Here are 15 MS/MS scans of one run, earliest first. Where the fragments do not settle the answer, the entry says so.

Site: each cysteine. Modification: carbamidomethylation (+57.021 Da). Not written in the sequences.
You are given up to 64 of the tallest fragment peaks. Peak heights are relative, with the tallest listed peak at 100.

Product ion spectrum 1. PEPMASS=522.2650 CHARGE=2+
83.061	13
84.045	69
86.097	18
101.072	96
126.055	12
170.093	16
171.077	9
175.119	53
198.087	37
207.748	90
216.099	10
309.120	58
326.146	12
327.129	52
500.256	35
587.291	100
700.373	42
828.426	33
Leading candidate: QSQLSSTHR (secure)
Precursor error: -0.1 ppm
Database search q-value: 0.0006
Ion assignments: 84.045 is immonium Q-17 | 86.097 is immonium L/I | 101.072 is a1 | 175.119 is y1 | 198.087 is b2-18 | 216.099 is b2 | 326.146 is b3-18 | 327.129 is b3-17 | 500.256 is y4 | 587.291 is y5 | 700.373 is y6 | 828.426 is y7

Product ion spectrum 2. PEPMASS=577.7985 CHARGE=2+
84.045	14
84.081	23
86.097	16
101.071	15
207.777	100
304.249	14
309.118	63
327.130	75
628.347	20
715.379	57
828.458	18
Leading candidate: [Gln->pyro-Glu]-QSQLSSTHRK (probable)
Precursor error: -1.3 ppm
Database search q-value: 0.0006
Ion assignments: 84.045 is a1 | 84.081 is immonium K-17 | 86.097 is immonium L/I | 101.071 is immonium Q | 309.118 is b3-18 | 327.130 is b3 | 628.347 is y5 | 715.379 is y6 | 828.458 is y7

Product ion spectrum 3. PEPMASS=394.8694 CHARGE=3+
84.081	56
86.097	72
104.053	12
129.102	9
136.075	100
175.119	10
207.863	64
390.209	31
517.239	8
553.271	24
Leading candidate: KAEGMLYTNR (probable)
Precursor error: +0.1 ppm
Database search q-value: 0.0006
Ion assignments: 84.081 is immonium K-17 | 86.097 is immonium L/I | 104.053 is immonium M | 136.075 is immonium Y | 175.119 is y1 | 390.209 is y3 | 517.239 is b5 | 553.271 is y4

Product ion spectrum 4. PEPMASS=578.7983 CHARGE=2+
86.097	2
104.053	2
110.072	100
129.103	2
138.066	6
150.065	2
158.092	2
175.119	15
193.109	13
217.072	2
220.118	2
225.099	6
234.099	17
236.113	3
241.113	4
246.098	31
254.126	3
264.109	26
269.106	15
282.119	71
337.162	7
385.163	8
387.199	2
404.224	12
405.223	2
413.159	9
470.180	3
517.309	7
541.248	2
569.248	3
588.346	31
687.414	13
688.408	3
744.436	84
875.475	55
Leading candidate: none found

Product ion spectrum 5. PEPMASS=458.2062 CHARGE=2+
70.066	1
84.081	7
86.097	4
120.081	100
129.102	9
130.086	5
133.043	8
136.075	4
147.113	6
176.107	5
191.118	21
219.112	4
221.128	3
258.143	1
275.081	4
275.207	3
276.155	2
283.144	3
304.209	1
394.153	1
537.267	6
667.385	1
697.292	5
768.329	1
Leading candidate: FACGGFEK (secure)
Precursor error: +2.4 ppm
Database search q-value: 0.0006
Ion assignments: 84.081 is immonium K-17 | 120.081 is immonium F | 129.102 is y1-18 | 130.086 is y1-17 | 133.043 is immonium C(cam) | 147.113 is y1 | 191.118 is a2 | 219.112 is b2 | 258.143 is y2-18 | 275.081 is int. CGG | 276.155 is y2 | 537.267 is y5 | 697.292 is y6 | 768.329 is y7

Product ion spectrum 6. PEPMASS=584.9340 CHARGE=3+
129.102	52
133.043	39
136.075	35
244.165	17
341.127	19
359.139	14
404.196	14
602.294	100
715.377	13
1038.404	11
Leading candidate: SKCMSNCGLIPTCPK (probable)
Precursor error: -1.4 ppm
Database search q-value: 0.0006
Ion assignments: 129.102 is y1-18 | 133.043 is immonium C(cam) | 244.165 is y2 | 359.139 is b3-17 | 404.196 is y3 | 602.294 is y5 | 715.377 is y6 | 1038.404 is b9

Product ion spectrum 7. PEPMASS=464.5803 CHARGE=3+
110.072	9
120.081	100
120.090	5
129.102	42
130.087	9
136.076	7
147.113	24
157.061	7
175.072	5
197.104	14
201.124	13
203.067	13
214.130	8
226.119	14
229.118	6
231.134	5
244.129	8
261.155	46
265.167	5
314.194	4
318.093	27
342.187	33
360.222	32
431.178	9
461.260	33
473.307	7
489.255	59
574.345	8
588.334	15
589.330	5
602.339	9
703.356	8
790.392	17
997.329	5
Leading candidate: GRQFLSDDIVNK (secure)
Precursor error: -1.0 ppm
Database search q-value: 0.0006
Ion assignments: 120.081 is immonium F | 129.102 is y1-18 | 130.087 is y1-17 | 147.113 is y1 | 175.072 is int. SD-28 | 197.104 is b2-17 | 201.124 is int. LS | 203.067 is int. SD | 214.130 is b2 | 229.118 is int. DI | 244.129 is y2-17 | 261.155 is y2 | 314.194 is a3 | 318.093 is int. SDD | 342.187 is b3 | 360.222 is y3 | 431.178 is int. LSDD | 461.260 is a4 | 473.307 is y4 | 489.255 is b4 | 574.345 is a5 | 588.334 is y5 | 602.339 is b5 | 703.356 is y6 | 790.392 is y7

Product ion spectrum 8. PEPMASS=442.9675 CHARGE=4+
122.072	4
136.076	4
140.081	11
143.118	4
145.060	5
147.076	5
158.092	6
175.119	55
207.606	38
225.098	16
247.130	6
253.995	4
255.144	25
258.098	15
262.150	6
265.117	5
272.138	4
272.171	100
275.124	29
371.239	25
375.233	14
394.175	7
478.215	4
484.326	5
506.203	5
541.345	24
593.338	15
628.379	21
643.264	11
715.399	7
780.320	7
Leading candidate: no reliable match

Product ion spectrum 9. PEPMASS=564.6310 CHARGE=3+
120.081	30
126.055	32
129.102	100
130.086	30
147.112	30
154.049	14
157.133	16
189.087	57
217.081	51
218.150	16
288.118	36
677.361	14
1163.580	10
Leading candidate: SEAIKTTFHTMLNAK (probable)
Precursor error: -0.0 ppm
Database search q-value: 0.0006
Ion assignments: 120.081 is immonium F | 129.102 is y1-18 | 130.086 is y1-17 | 147.112 is y1 | 189.087 is a2 | 217.081 is b2 | 218.150 is y2 | 288.118 is b3 | 677.361 is y6 | 1163.580 is y10

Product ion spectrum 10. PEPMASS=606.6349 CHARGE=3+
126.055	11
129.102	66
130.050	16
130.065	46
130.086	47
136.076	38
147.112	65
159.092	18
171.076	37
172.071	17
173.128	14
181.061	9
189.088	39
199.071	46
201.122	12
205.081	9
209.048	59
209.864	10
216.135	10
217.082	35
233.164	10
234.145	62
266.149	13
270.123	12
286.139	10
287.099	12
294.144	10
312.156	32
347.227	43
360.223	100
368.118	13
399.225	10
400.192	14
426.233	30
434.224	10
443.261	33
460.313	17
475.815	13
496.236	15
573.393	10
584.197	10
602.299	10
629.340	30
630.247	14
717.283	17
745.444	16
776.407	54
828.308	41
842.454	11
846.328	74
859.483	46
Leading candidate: YVHDDSEINGDIIISK (secure)
Precursor error: -0.8 ppm
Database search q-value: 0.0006
Ion assignments: 129.102 is y1-18 | 130.086 is y1-17 | 136.076 is immonium Y | 147.112 is y1 | 216.135 is y2-18 | 234.145 is y2 | 286.139 is int. GDI | 287.099 is int. NGD | 347.227 is y3 | 368.118 is int. HDD | 399.225 is int. GDII | 400.192 is b3 | 460.313 is y4 | 573.393 is y5 | 630.247 is b5 | 717.283 is b6 | 745.444 is y7 | 828.308 is b7-18 | 842.454 is y8-17 | 846.328 is b7 | 859.483 is y8

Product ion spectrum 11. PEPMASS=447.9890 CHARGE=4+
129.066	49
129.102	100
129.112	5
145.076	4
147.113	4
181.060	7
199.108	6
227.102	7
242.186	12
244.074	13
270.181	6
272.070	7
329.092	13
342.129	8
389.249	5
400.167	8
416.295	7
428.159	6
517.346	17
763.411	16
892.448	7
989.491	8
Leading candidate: ECGVIKLPEDMTIRK (probable)
Precursor error: -0.3 ppm
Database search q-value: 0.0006
Ion assignments: 129.102 is y1-18 | 129.112 is immonium R | 147.113 is y1 | 270.181 is int. GVI | 272.070 is b2-18 | 329.092 is b3-18 | 342.129 is int. PED | 416.295 is y3 | 428.159 is b4-18 | 517.346 is y4 | 763.411 is y6 | 892.448 is y7 | 989.491 is y8

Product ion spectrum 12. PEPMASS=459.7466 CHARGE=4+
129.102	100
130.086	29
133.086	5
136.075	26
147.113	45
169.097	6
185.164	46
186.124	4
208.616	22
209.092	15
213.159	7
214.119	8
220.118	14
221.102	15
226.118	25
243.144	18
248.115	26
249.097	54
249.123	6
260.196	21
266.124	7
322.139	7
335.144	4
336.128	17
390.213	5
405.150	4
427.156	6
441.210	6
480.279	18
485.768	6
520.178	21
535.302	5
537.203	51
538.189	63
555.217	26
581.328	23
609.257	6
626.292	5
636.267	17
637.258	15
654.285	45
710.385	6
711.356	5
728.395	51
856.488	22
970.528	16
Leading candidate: QHSSDVIVNKFTGYLK (secure)
Precursor error: -0.2 ppm
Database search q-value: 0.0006
Ion assignments: 129.102 is y1-18 | 130.086 is y1-17 | 136.075 is immonium Y | 147.113 is y1 | 185.164 is int. VI-28 | 186.124 is int. VN-28 | 213.159 is int. VI | 214.119 is int. VN | 243.144 is int. NK | 248.115 is b2-18 | 249.097 is b2-17 | 249.123 is int. FT | 260.196 is y2 | 266.124 is b2 | 322.139 is int. TGY | 335.144 is b3-18 | 336.128 is b3-17 | 390.213 is int. NKF | 427.156 is int. HSSD | 480.279 is y4 | 485.768 is y8^2+ | 535.302 is y9^2+ | 537.203 is b5-18 | 538.189 is b5-17 | 555.217 is b5 | 581.328 is y5 | 636.267 is b6-18 | 637.258 is b6-17 | 654.285 is b6 | 710.385 is y6-18 | 728.395 is y6 | 856.488 is y7 | 970.528 is y8

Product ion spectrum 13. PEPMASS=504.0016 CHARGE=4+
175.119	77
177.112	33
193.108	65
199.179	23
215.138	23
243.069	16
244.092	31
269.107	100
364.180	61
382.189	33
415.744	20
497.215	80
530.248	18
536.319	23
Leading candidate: HMIDSNEDQIIESLGRR (probable)
Precursor error: +1.4 ppm
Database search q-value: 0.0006
Ion assignments: 175.119 is y1 | 244.092 is int. NE | 269.107 is b2 | 364.180 is b3-18 | 382.189 is b3 | 415.744 is y7^2+ | 497.215 is b4 | 536.319 is y9^2+

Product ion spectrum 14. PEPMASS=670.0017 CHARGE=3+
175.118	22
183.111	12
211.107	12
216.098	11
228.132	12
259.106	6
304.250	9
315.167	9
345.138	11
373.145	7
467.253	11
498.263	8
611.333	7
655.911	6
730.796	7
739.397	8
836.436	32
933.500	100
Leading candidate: LNSQEIQFDPPQIHWR (probable)
Precursor error: -6.5 ppm
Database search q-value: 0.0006
Ion assignments: 175.118 is y1 | 211.107 is b2-17 | 216.098 is int. SQ | 228.132 is b2 | 315.167 is b3 | 345.138 is int. SQE | 467.253 is y7^2+ | 498.263 is y3 | 611.333 is y4 | 739.397 is y5 | 836.436 is y6 | 933.500 is y7

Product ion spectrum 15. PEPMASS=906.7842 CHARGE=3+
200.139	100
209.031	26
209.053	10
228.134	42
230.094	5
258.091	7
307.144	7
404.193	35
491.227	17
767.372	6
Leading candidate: NIVSTIDHYKQHWETVLYSPCK (uncertain)
Ion assignments: 200.139 is a2 | 228.134 is b2 | 230.094 is int. PC-28 | 258.091 is int. PC | 307.144 is y2 | 404.193 is y3 | 491.227 is y4 | 767.372 is y6

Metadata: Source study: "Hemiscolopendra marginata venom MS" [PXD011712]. Source organism: Hemiscolopendra marginata. Proteomic characterisation of whole venom from two individual centipedes (Hemiscolopendra marginata). Each venom was trypsin-digested, spiked with E. coli protein standards and run in technical triplicate for label-free quantification. Recorded for this sample: material: whole venom; treatment: spiked with E. coli protein standards. The proteins were cleaved with trypsin. Mass spectrometer used: Q Exactive.